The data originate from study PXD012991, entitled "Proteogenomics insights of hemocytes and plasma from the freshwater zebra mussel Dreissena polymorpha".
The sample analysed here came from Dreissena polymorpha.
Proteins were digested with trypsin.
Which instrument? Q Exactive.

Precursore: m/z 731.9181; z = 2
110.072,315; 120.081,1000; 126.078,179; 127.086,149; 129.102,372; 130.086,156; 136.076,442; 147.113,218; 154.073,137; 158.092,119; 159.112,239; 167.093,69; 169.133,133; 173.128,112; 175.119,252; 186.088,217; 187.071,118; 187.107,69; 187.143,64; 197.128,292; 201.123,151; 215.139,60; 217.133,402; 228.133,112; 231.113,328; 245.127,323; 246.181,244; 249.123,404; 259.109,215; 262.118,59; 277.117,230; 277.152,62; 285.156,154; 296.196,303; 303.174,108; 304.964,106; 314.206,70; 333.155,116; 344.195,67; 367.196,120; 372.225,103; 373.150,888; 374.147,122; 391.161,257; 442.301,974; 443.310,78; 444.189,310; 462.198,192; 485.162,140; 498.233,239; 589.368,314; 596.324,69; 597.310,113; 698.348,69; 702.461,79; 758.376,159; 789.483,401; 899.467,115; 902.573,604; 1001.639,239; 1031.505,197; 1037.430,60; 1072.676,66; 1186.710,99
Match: EFNAVLSIFPVVK
Certainty: 99%
Could also be: -
Formula: C71H111N15O18
Calculated mass: 1461.8232 Da
Intensity explained: 69%
Species: Dreissena polymorpha
Observed mass: 1461.822 Da
Ions assigned:
110.072,315 [unassigned]; 120.081,1000 [imm F]; 126.078,179 [unassigned]; 127.086,149 [unassigned]; 129.102,372 [y1-H2O]; 130.086,156 [y1-NH3]; 136.076,442 [unassigned]; 147.113,218 [y1]; 154.073,137 [unassigned]; 158.092,119 [int. NA-CO]; 159.112,239 [unassigned]; 167.093,69 [unassigned]; 169.133,133 [int. PV-CO]; 173.128,112 [int. LS-CO]; 175.119,252 [unassigned]; 186.088,217 [int. NA]; 187.071,118 [unassigned]; 187.107,69 [unassigned]; 187.143,64 [unassigned]; 197.128,292 [int. PV]; 201.123,151 [int. LS]; 215.139,60 [unassigned]; 217.133,402 [int. FP-CO]; 228.133,112 [unassigned]; 231.113,328 [unassigned]; 245.127,323 [int. FP]; 246.181,244 [y2]; 249.123,404 [a2]; 259.109,215 [b2-H2O]; 262.118,59 [int. FN]; 277.117,230 [b2]; 277.152,62 [unassigned]; 285.156,154 [int. NAV]; 296.196,303 [int. PVV]; 303.174,108 [unassigned]; 304.964,106 [unassigned]; 314.206,70 [int. LSI]; 333.155,116 [int. FNA]; 344.195,67 [int. FPV]; 367.196,120 [unassigned]; 372.225,103 [unassigned]; 373.150,888 [b3-H2O]; 374.147,122 [unassigned]; 391.161,257 [b3]; 442.301,974 [y4]; 443.310,78 [unassigned]; 444.189,310 [b4-H2O]; 462.198,192 [b4]; 485.162,140 [unassigned]; 498.233,239 [unassigned]; 589.368,314 [y5]; 596.324,69 [unassigned]; 597.310,113 [unassigned]; 698.348,69 [unassigned]; 702.461,79 [y6]; 758.376,159 [unassigned]; 789.483,401 [y7]; 899.467,115 [unassigned]; 902.573,604 [y8]; 1001.639,239 [y9]; 1031.505,197 [unassigned]; 1037.430,60 [unassigned]; 1072.676,66 [y10]; 1186.710,99 [y11]